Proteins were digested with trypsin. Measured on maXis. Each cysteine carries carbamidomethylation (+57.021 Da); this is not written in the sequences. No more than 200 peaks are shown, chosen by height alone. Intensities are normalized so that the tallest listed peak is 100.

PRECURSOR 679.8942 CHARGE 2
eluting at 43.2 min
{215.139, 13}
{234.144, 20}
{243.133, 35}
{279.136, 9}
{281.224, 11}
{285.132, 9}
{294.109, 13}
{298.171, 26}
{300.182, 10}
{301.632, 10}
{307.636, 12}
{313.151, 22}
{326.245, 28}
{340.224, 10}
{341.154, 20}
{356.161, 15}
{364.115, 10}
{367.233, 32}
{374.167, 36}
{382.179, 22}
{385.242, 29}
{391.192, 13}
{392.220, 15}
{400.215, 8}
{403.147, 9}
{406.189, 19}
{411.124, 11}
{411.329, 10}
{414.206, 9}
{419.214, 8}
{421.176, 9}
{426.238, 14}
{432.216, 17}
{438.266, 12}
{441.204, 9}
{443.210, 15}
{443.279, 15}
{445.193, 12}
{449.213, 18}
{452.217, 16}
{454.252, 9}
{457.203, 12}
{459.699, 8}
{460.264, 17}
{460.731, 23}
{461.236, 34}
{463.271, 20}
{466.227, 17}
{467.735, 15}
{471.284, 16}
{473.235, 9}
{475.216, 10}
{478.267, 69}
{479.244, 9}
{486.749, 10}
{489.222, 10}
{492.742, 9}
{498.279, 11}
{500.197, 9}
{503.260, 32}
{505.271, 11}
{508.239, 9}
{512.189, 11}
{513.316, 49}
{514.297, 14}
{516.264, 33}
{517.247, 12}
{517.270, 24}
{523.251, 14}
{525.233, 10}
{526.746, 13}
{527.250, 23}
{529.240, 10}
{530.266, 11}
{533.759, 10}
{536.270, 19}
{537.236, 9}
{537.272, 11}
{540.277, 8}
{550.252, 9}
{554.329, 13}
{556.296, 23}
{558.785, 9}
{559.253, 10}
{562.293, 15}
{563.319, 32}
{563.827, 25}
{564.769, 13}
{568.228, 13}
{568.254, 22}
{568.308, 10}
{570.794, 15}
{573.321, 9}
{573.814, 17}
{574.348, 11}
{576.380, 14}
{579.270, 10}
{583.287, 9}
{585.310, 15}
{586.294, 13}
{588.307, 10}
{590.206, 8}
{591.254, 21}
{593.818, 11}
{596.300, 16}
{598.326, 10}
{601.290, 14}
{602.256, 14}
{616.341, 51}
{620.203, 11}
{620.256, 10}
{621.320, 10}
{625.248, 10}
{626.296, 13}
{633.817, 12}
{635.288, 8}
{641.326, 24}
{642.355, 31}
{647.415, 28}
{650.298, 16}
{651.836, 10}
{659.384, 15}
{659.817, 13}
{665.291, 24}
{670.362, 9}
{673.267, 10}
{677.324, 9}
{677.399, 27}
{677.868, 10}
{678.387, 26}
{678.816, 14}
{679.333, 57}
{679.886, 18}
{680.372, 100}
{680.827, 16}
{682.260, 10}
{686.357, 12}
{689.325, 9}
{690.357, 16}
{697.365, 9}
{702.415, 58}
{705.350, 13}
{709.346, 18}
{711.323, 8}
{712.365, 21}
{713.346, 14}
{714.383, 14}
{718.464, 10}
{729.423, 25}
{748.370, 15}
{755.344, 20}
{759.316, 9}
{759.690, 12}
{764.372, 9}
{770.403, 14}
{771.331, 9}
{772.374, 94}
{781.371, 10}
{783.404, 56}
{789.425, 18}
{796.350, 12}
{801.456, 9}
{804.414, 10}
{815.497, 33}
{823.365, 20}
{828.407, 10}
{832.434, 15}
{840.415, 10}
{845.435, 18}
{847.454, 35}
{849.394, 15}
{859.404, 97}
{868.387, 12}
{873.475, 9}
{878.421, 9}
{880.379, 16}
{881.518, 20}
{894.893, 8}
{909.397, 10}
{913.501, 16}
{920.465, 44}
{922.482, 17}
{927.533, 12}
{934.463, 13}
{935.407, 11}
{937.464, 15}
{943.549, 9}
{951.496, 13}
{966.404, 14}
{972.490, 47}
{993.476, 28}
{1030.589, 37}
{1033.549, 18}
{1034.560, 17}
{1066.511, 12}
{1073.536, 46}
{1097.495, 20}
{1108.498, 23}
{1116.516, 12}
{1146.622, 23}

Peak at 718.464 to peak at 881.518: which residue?
The two peaks differ by 163.054; this matches tyrosine (Y), residue mass 163.063.

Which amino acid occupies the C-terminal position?
Residue: lysine (K).

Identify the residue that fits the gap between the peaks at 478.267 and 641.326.
Measured gap 163.059 versus residue mass 163.063: a match to tyrosine (Y).

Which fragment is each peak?
234.144: y2, 478.267: y4, 641.326: y5, 712.365: y6, 783.404: y7, 920.465: y8, 460.731: y8++, 1033.549: y9, 1146.622: y10, 573.814: y10++, 326.245: b3, 576.380: b5, 647.415: b6, 718.464: b7, 881.518: b8, 563.319: b10++, 460.264: y4-H2O, 461.236: y4-NH3, 452.217: y8-NH3++, 554.329: b10-H2O++, 1034.560: y9 M+1

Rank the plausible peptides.
IVLLHAAYPFSK
Probability: 99%
Probably co-isolated: GLLTLSPFHSER, charge 2, m/z 678.87; its peaks: 385.242: b4, 391.192: y3, 772.374: y6, 859.404: y7, 972.490: y8, 1073.536: y9